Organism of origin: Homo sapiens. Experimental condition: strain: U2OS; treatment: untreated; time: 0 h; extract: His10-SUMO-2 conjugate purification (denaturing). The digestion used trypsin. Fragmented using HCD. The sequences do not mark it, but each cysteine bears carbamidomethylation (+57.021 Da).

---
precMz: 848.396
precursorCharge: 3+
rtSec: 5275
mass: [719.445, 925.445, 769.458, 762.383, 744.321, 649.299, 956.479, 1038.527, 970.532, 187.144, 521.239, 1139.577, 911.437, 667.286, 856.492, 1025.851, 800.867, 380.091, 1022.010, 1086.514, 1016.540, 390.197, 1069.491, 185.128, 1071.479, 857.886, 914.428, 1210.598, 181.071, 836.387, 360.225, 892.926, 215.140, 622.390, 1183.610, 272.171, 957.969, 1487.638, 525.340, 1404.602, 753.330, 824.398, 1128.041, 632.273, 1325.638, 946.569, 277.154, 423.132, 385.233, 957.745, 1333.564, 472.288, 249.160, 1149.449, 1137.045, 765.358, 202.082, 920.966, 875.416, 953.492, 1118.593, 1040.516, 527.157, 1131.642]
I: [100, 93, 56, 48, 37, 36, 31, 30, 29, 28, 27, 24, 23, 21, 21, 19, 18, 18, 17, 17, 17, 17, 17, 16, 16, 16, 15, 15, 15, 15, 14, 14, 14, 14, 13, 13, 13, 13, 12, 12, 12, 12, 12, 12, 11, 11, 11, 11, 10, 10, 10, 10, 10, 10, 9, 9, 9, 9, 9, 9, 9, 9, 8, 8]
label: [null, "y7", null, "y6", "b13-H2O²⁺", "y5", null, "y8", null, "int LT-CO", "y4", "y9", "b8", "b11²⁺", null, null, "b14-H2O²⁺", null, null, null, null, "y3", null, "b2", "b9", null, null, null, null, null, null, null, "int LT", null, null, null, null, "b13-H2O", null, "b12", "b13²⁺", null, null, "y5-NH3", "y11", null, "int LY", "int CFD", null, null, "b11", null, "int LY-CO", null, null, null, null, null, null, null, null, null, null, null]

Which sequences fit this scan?
ALTCSHLQCFDATLYIQMNEK (confidence 99%)

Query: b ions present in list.
b2, b8, b9, b11, b12 and b13.

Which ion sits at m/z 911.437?
The ion observed at m/z 911.437 is b8. It represents the first 8 residues (ALTCSHLQ), charge 1+.